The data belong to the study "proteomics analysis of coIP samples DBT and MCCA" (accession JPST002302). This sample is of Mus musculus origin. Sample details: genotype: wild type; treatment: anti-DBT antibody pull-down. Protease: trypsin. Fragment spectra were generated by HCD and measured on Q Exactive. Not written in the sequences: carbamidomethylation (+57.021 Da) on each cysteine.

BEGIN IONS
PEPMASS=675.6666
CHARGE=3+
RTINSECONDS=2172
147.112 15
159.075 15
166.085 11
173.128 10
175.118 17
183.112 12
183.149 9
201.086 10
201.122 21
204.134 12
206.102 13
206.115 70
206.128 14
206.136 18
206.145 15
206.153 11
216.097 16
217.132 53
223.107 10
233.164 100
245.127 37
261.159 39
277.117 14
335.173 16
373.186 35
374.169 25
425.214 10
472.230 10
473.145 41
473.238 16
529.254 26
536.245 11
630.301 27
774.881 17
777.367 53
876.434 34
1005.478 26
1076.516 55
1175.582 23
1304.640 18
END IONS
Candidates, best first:
1. FLSQPFQ[Deamidated]VAEVFTGHMGK via the M+1 peak (85%)
2. none of these (15%)
Modified residues: deamidation on Q7
Bonds covered: 13 of 17
Source protein: ATP synthase F(1) complex catalytic subunit beta, mitochondrial (Atp5f1b, P56480)
Identified fragments:
| m/z | ion |
|---|---|
| 147.112 | y1 |
| 159.075 | internal TG |
| 173.128 | internal LS-CO |
| 183.112 | internal LS-H2O |
| 201.086 | internal AE |
| 201.122 | internal LS |
| 204.134 | y2 |
| 216.097 | internal SQ |
| 217.132 | internal PF-CO |
| 233.164 | a2 |
| 245.127 | internal PF |
| 261.159 | b2 |
| 277.117 | internal FQ[Deamidated] |
| 335.173 | y3 |
| 373.186 | internal QPF |
| 374.169 | internal PFQ[Deamidated] |
| 472.230 | y4 |
| 473.238 | internal PFQ[Deamidated]V |
| 529.254 | y5 |
| 630.301 | y6 |
| 774.881 | y14^2 |
| 777.367 | y7 |
| 876.434 | y8 |
| 1005.478 | y9 |
| 1076.516 | y10 |
| 1175.582 | y11 |